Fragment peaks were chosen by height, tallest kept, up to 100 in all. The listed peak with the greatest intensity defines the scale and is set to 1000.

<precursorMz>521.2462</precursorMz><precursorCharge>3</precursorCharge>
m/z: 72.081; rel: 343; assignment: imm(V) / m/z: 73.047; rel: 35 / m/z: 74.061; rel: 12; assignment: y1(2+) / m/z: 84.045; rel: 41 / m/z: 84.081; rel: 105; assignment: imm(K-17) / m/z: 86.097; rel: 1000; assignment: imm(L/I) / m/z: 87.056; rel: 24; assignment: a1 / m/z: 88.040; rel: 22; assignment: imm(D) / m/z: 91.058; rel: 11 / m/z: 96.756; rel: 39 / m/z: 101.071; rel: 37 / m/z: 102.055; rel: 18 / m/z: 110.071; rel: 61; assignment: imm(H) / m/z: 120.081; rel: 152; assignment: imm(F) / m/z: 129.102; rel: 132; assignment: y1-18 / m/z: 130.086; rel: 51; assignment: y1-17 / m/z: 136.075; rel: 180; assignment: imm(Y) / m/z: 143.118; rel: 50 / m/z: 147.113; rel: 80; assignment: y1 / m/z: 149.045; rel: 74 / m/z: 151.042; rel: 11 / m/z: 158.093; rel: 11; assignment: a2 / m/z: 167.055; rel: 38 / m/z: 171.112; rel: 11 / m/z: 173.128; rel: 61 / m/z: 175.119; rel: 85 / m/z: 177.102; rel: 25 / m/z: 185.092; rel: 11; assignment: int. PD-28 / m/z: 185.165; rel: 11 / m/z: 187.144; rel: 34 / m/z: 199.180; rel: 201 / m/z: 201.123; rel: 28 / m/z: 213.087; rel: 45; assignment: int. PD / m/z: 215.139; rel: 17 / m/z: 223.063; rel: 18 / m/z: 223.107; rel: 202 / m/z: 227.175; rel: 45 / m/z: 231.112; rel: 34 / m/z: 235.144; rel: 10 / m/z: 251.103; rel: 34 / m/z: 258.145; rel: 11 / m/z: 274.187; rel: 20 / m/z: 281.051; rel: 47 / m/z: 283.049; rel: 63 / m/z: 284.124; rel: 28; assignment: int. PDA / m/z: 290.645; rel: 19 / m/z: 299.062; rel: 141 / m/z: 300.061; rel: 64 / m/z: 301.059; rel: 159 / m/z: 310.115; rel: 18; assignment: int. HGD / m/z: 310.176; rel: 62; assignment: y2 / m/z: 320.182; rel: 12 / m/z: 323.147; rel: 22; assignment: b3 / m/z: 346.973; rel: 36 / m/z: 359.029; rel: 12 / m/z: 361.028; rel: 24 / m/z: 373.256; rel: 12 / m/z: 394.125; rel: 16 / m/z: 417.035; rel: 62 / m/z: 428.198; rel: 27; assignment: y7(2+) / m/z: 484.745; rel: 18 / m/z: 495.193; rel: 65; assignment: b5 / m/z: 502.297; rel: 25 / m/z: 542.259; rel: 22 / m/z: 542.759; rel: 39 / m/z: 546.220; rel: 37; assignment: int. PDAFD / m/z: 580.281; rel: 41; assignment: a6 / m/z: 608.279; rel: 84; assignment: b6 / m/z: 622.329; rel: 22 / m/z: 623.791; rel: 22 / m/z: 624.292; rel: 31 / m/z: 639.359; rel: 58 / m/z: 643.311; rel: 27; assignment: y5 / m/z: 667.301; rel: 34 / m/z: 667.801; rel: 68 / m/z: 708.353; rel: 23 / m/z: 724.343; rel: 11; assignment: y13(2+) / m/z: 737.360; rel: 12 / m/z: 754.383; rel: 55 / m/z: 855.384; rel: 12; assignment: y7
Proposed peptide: NAHGDIVPDAFDYK
Confidence: 99%
Alternative assignments: none found
Elemental formula: C70H100N18O23
Cleavages seen: 8 of 13
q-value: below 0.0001
Precursor neutral mass: 1560.717 Da
Residues the ladder does not order: A2-H3, G4-D5, P8-D9, A10-D12
Probably mixed in: ILSYDDVDHEVVR, 3+, precursor 520.59. Ions: y1 175.119, b2 227.175, y2 274.187, y3 373.256, y4 502.297, y5 639.359, y6 754.383

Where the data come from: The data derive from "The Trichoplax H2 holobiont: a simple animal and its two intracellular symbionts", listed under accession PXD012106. The biological source of the sample is Trichoplax sp. H2. The protein sample was treated with trypsin for digestion. Instrument = Q Exactive; fragmentation = HCD.